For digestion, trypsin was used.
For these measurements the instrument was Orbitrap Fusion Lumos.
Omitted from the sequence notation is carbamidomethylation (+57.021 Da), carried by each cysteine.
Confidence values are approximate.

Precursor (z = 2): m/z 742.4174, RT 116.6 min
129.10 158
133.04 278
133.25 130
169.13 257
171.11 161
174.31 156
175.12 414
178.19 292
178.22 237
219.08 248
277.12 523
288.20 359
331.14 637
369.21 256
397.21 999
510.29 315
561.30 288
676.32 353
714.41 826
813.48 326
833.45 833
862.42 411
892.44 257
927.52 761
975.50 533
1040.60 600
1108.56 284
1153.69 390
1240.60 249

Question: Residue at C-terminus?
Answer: Residue: arginine (R).

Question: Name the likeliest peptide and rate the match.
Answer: {"VACLLNVPIESLR": "99%"}

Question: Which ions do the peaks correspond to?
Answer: 175.12 [y1 +R]; 288.20 [y2 +L]; 714.41 [y6]; 813.48 [y7 +V]; 927.52 [y8 +N]; 1040.60 [y9 +L]; 1153.69 [y10 +L]; 171.11 [b2 +VA]; 331.14 [b3 +C]; 133.04 [immonium C(cam)]